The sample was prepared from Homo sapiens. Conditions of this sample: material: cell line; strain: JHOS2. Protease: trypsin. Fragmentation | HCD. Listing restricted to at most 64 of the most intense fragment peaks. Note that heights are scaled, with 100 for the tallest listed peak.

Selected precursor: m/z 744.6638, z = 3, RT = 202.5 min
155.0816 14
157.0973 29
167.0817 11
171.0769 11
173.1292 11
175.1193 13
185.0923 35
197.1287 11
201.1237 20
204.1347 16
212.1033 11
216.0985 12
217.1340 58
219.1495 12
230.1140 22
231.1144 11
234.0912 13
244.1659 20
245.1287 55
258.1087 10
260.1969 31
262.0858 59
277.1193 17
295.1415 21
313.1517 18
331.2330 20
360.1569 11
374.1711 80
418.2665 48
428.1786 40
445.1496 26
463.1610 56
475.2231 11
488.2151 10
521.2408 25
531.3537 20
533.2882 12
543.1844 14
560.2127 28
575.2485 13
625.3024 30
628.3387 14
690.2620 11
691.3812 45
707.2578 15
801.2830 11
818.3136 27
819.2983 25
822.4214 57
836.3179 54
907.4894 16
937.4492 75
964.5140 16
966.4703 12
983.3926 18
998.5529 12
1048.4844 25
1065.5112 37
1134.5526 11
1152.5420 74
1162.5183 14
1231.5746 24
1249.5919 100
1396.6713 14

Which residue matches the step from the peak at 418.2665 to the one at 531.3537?
The observed gap, 113.0872, agrees with the residue mass of leucine or isoleucine (L/I), 113.0841.

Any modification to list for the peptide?
Yes, specifically carbamidomethylation on C2 and carbamidomethylation on C14.

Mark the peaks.
PS-CO internal at 157.0973; PS-H2O internal at 167.0817; PS internal at 185.0923; y(4)-NH3++ at 201.1237; NP internal at 212.1033; SQ internal at 216.0985; PF-CO internal at 217.1340; a(2) at 234.0912; PF internal at 245.1287; y(2) at 260.1969; b(2) at 262.0858; FE internal at 277.1193; PSQ-H2O internal at 295.1415; PSQ internal at 313.1517; y(3) at 331.2330; PFE internal at 374.1711; y(4) at 418.2665; PSQD internal at 428.1786; b(4)-H2O at 445.1496; b(4) at 463.1610; NPFE internal at 488.2151; PFEF internal at 521.2408; y(5) at 531.3537; b(5)-NH3 at 543.1844; b(5) at 560.2127; y(11)++ at 625.3024; b(6)-NH3 at 690.2620; y(6) at 691.3812; b(7)-H2O at 818.3136; b(7)-NH3 at 819.2983; y(7) at 822.4214; b(7) at 836.3179; y(8) at 937.4492; b(8) at 983.3926; y(9)-NH3 at 1048.4844; y(9) at 1065.5112; y(10) at 1152.5420; y(11)-H2O at 1231.5746; y(11) at 1249.5919; y(12) at 1396.6713

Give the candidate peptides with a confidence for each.
TC[+57.0215]SNPFEFPSQDMC[+57.0215]LSALK
Estimated probability: 0.99